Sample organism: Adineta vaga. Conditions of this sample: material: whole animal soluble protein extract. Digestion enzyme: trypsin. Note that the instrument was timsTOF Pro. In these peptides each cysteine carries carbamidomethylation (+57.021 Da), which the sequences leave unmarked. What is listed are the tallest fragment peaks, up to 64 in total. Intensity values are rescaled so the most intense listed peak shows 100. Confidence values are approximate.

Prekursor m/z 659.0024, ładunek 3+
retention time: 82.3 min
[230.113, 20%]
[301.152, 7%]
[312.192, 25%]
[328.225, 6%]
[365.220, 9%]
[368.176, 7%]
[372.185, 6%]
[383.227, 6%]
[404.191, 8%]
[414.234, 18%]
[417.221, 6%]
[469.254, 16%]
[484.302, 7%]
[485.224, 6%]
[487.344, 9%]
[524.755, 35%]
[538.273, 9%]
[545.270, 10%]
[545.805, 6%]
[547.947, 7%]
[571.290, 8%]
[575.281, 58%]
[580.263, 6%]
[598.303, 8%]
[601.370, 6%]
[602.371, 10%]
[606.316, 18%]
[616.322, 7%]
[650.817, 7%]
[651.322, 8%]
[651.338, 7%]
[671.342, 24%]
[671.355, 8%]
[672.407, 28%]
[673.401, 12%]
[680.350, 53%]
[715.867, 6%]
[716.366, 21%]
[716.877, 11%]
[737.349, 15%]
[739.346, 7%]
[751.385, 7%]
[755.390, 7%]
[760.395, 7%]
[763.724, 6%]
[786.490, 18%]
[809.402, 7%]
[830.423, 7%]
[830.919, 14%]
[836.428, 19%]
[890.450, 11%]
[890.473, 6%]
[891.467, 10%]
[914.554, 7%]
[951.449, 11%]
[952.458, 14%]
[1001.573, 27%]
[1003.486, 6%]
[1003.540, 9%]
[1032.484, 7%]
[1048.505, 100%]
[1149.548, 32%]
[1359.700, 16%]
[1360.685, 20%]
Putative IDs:
1) AMITGAAPITPDVMHFFR - firm
Chemical formula: C90H139N23O23S2 | Calculated mass: 1973.9856 Da | Error: -0.1 ppm | Matched intensity: 57% | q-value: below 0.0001
Interpreted peaks: 230.113: int(TGA); 301.152: int(TGAA); 312.192: int(PIT); 368.176: int(VMH); 383.227: int(APIT); 417.221: b4; 469.254: y3; 524.755: y8(2+); 545.270: b6; 575.281: y9(2+); 598.303: b7-H2O; 606.316: y4; 616.322: b7; 671.342: y11-H2O(2+); 680.350: y11(2+); 715.867: y12(2+); 737.349: y5; 751.385: y13(2+); 830.423: y15(2+); 830.919: y15(2+) 13C; 836.428: y6; 951.449: y7; 1048.505: y8; 1149.548: y9; 1359.700: y11